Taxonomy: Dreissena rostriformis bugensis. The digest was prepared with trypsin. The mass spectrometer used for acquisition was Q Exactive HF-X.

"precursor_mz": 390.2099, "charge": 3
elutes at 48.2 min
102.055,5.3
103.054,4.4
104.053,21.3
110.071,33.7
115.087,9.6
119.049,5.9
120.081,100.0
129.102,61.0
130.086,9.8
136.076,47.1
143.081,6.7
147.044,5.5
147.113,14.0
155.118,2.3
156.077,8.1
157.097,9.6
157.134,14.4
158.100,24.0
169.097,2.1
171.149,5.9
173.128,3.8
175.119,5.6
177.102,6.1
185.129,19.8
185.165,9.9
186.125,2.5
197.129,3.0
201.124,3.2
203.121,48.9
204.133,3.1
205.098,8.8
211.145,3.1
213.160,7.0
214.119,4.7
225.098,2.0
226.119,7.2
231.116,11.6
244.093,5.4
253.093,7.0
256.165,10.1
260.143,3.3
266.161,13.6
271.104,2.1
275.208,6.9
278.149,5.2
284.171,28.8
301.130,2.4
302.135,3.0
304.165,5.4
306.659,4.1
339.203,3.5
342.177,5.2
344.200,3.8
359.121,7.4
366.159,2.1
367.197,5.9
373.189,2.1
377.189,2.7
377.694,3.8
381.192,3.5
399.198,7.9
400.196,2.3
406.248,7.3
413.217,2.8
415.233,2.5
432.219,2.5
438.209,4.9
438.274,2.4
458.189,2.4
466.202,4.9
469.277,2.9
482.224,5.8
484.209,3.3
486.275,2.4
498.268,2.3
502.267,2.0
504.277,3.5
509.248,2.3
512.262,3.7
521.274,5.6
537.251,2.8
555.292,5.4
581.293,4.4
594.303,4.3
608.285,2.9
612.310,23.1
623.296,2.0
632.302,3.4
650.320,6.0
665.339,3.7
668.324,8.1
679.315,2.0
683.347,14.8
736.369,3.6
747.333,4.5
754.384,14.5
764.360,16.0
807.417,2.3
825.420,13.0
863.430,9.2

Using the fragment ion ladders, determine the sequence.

The precursor has m/z 390.2099 and charge 3+, which gives a neutral mass of 1167.608 Da.

y-ion series, C-terminus onward, starting at 19.018 (water plus a proton):
y1 147.113: +128.095 = K
y2 284.171: +137.058 = H
y3 399.198: +115.027 = D
y4 498.268: +99.070 = V
y5 555.292: +57.024 = G
y6 612.310: +57.018 = G
y7 683.347: +71.037 = A
y8 754.384: +71.037 = A
y9 825.420: +71.036 = A
Step from the last y ion to MH+: 343.20 = a stretch that the mass alone does not identify

Starting from a proton (1.007), the b series reads from the N-terminus:
b2 231.116: +230.109 = a mass that would fit E + T, or M + V
b3 344.200: +113.084 = L/I
b4 415.233: +71.033 = A
b5 486.275: +71.042 = A

Result: [230.109]LAAAGGVDHK, incomplete where a mass is shown. Mass does not tell L from I, so L stands for either.

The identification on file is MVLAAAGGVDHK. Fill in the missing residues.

MV accounts for the 230.109 gap (calc. 230.109).
Calculated mass 1167.607 Da; observed 1167.608 Da.

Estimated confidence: 99%
Ions assigned: y1 at 147.113, y2 at 284.171, y3 at 399.198, y4 at 498.268, y5 at 555.292, y5^2 at 278.149, y6 at 612.310, y6^2 at 306.659, y7 at 683.347, y7^2 at 342.177, y8 at 754.384, y8^2 at 377.694, y9 at 825.420, y9^2 at 413.217, b2 at 231.116, b3 at 344.200, b4 at 415.233, b5 at 486.275, y1-18 at 129.102, y1-17 at 130.086, y2-18 at 266.161, y3-18 at 381.192, y6-18 at 594.303, y7-18 at 665.339, y8-18 at 736.369, y9-18 at 807.417, a2 at 203.121, int AAA at 214.119, int LAA at 256.165, imm. M at 104.053, imm. H at 110.071
Likely also present: FGVVNEDMKK, charge 3, m/z 389.53; its peaks: b2 at 205.098, y2 at 275.208, b3 at 304.165, y3 at 406.248, y4 at 521.274, y5 at 650.320, y6 at 764.360, y7 at 863.430